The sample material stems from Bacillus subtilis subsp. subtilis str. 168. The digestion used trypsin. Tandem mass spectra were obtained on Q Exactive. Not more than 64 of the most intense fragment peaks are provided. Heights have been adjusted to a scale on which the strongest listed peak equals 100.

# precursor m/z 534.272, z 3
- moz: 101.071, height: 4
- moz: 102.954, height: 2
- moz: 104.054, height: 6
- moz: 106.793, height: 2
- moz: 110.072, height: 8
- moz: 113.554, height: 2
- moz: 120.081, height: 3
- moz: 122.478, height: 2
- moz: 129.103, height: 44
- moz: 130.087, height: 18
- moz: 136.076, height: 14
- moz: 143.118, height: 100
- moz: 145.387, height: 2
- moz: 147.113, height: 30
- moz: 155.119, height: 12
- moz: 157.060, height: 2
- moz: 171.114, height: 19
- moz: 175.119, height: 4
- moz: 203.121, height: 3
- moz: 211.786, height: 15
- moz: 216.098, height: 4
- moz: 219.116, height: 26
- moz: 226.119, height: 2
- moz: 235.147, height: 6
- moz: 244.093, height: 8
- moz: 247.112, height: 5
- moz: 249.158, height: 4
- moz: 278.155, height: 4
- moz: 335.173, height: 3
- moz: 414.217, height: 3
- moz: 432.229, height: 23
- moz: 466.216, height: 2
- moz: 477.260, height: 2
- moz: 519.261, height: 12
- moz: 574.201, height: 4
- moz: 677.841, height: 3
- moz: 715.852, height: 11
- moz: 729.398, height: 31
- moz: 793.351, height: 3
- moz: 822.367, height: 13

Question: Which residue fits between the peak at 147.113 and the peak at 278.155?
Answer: The spacing of 131.042 matches methionine (M), whose residue mass is 131.040.

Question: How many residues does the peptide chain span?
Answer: Number of residues: 15.

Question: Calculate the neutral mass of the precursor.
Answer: First m/z − 1.00728, then × 3: 1599.794 Da.

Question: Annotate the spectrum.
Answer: y1 +K (147.113), y2 +M (278.155), y3 +G (335.173), y4 +P (432.229), y5 +S (519.261), y7 +PI (729.398), y13^2+ (715.852), b2 +GL (171.114), y1-H2O (129.103), y1-NH3 (130.087), y4-H2O (414.217), a2 (143.118), int DQ-CO (216.098), int DQ (244.093), immonium Q (101.071), immonium M (104.054)

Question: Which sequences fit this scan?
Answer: GLSDQNEKPISPGMK
How sure: very high, 99%

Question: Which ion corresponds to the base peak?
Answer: Peak at m/z 143.118, assigned a2: the first 2 residues (GL), charge 1+, minus CO.

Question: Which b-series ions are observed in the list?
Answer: b2.

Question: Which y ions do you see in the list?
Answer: y1, y2, y3, y4, y5, y7 and y13.

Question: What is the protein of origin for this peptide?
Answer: Threonylcarbamoyl-AMP synthase (ywlC, P39153), residues 222 to 236.